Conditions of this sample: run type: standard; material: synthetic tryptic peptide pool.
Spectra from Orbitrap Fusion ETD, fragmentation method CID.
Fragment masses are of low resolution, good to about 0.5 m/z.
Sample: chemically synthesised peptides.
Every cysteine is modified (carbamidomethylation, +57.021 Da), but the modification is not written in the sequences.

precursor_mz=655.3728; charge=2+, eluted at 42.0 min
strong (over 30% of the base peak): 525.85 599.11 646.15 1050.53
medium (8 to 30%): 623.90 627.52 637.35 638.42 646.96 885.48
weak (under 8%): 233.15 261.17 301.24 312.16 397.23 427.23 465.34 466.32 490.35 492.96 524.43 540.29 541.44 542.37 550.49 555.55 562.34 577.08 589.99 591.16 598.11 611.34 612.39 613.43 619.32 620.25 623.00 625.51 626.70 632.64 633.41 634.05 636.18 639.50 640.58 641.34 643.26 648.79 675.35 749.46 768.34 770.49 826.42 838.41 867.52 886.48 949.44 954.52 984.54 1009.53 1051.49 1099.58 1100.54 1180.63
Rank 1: IPDVDLDLKGPK, 0.50; LPDVDLDLKGPK, 0.50
Ion assignments (best match):
301.24: y3
397.23: a4
524.43: y5-H2O
540.29: b5
542.37: y5
599.11: y11++
646.15: parent-H2O++
768.34: b7
770.49: y7
867.52: y8-H2O
885.48: y8
886.48: y8 M+1
984.54: y9
1009.53: b9
1099.58: y10
1100.54: y10 M+1